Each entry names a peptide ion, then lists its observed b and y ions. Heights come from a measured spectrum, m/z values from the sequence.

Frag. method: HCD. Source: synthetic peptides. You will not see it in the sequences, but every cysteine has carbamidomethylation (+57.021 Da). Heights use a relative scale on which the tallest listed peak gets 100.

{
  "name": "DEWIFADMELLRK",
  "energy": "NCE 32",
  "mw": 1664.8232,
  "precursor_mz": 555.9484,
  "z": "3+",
  "Mz": [561.802, 1122.598, 618.344, 975.529, 245.077, 904.492, 789.465, 488.268, 711.384, 658.425, 529.382, 431.156, 452.750, 395.236, 416.298, 303.214, 147.113, 1235.682, 544.240, 265.195],
  "RelativeIntensity": [100, 56, 56, 54, 44, 40, 28, 27, 26, 23, 22, 19, 13, 13, 12, 9, 6, 5, 2, 2],
  "label": ["y9(2+)", "y9", "y10(2+)", "y8", "b2", "y7", "y6", "y8(2+)", "y11(2+)", "y5", "y4", "b3", "y7(2+)", "y6(2+)", "y3", "y2", "y1", "y10", "b4", "y4(2+)"]
}

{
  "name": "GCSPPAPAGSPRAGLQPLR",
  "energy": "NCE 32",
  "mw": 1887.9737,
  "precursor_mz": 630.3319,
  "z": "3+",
  "Mz": [744.426, 792.952, 660.381, 836.468, 695.899, 218.059, 175.119, 305.091, 611.854, 576.336, 570.234, 754.457, 385.256, 504.309],
  "RelativeIntensity": [100, 72, 52, 50, 26, 10, 5, 5, 3, 3, 1, 1, 1, 1],
  "label": ["y15(2+)", "y16(2+)", "y13(2+)", "y17(2+)", "y14(2+)", "b2", "y1", "b3", "y12(2+)", "y11(2+)", "b6", "y7", "y3", "y9(2+)"]
}

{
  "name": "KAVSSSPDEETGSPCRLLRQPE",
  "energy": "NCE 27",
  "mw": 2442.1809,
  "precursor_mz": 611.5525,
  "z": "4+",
  "Mz": [707.367, 656.843, 657.357, 772.384, 560.304, 771.888, 584.816, 628.635, 836.410, 148.060, 901.423, 901.426, 628.332, 893.923, 1030.469, 299.208, 451.217, 245.113, 473.272, 566.262, 471.914, 942.449, 386.240, 766.050, 515.738, 557.942, 386.695, 200.139, 390.213, 438.231, 419.224],
  "RelativeIntensity": [100, 98, 62, 60, 43, 42, 35, 30, 25, 24, 17, 17, 17, 12, 10, 9, 8, 7, 6, 5, 5, 5, 4, 4, 3, 3, 3, 2, 2, 2, 2],
  "label": ["y12(2+)", "y11(2+)", "b7", "b8", "b6", "y13(2+)", "y9(2+)", "y16(3+)", "y14(2+)", "y1", "b17(2+)", "b9", "y10(2+)", "y15(2+)", "b10", "b3", "b9(2+)", "y2", "b5", "b11(2+)", "y12(3+)", "y16(2+)", "b4", "b21(3+)", "b10(2+)", "y14(3+)", "b8(2+)", "b2", "y9(3+)", "y11(3+)", "y10(3+)"]
}

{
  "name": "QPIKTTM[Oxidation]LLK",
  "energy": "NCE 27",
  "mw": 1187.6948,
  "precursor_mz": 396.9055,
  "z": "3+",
  "Mz": [147.113, 425.757, 373.281, 260.197, 722.412, 520.316, 621.364, 482.299, 521.802, 530.825, 850.507, 361.709],
  "RelativeIntensity": [100, 85, 53, 52, 39, 36, 25, 16, 15, 10, 5, 5],
  "label": ["y1", "y7(2+)", "y3", "y2", "y6", "y4", "y5", "y8(2+)", "b9(2+)", "y9(2+)", "y7", "y6(2+)"]
}

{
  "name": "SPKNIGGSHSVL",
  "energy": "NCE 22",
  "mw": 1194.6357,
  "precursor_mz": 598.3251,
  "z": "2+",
  "Mz": [532.778, 506.283, 483.244, 656.336, 439.728, 883.463, 540.314, 313.187, 554.809, 878.448, 769.420, 741.389, 455.261, 1011.558],
  "RelativeIntensity": [100, 33, 32, 14, 14, 11, 10, 10, 8, 8, 7, 6, 6, 5],
  "label": ["b11(2+)", "y10(2+)", "b10(2+)", "y7", "b9(2+)", "y9", "b5", "b3", "y11(2+)", "b9", "y8", "b8", "y4", "y10"]
}